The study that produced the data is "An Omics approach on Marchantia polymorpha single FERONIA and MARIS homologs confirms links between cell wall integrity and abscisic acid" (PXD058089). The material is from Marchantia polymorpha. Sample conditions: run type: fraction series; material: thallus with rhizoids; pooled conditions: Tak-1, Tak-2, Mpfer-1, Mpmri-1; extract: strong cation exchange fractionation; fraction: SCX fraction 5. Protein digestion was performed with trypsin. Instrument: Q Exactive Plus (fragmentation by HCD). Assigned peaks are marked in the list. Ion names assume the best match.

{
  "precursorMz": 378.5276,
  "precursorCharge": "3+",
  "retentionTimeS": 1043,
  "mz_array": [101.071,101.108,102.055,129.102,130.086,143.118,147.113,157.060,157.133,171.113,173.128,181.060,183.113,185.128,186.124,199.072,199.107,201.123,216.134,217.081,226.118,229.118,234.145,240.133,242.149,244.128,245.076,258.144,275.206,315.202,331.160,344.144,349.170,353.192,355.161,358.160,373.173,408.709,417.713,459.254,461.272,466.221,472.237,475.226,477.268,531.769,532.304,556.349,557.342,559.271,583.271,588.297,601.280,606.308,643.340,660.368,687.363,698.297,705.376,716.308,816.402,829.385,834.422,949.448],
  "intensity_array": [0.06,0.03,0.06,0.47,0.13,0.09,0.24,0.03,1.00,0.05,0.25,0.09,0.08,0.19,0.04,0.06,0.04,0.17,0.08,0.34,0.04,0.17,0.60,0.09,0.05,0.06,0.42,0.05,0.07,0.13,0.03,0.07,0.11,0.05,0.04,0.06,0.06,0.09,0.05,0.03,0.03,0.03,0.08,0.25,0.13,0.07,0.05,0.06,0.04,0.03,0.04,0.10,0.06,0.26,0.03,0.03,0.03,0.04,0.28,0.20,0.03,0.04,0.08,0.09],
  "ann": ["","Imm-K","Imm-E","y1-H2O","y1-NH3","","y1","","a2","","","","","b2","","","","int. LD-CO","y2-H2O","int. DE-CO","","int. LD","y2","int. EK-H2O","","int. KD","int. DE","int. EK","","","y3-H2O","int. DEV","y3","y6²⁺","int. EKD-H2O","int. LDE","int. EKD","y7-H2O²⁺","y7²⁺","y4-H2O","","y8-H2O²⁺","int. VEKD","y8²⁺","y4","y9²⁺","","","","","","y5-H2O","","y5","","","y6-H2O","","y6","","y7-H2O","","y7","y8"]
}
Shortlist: {"ALDEVEKDSK": 0.99}
Elemental formula: C47H80N12O20
Theoretical neutral mass: 1132.5612 Da
Precursor error: -0.2 ppm
Matched intensity: 78%
Residues whose order the peaks leave open: none